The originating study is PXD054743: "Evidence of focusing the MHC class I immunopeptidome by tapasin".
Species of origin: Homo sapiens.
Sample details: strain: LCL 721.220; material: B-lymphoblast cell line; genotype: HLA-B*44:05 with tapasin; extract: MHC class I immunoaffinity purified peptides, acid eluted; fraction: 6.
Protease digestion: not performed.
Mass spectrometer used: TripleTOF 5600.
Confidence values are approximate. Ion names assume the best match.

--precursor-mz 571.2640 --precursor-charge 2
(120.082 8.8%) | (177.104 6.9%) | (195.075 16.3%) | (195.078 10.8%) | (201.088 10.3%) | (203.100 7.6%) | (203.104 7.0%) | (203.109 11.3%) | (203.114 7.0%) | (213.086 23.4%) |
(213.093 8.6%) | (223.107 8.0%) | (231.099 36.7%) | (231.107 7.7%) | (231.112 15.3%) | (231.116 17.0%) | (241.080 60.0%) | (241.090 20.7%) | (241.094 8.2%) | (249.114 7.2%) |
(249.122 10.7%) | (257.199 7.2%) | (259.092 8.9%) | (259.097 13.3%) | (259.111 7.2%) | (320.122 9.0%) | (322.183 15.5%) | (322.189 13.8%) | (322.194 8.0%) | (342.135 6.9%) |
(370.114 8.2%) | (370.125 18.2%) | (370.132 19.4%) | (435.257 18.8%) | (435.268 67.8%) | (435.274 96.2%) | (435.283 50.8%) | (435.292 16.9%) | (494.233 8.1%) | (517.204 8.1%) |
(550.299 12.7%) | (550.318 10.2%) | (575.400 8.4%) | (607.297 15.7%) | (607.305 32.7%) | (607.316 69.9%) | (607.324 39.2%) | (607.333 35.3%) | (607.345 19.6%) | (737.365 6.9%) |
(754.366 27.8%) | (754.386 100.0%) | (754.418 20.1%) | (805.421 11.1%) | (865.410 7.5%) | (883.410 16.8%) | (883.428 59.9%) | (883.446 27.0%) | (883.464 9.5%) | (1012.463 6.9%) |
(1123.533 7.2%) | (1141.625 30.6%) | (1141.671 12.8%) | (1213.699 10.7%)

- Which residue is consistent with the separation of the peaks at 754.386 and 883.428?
  The spacing comes out at 129.042. That corresponds to glutamate (E), residue mass 129.043.

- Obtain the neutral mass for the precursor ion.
  The neutral mass is 1140.513 Da, from (m/z − 1.00728) × 2.

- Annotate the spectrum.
  435.274 y3 | 550.299 y4 | 607.316 y5 | 754.386 y6 | 883.428 y7 | 1012.463 y8 | 259.092 b2 | 737.365 y6-NH3 | 865.410 y7-H2O | 241.080 b2-H2O | 370.125 b3-H2O | 231.099 a2 | 320.122 internal-FGD | 120.082 F immonium

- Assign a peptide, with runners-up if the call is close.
  EEEFGDFRL
ID confidence: 0.99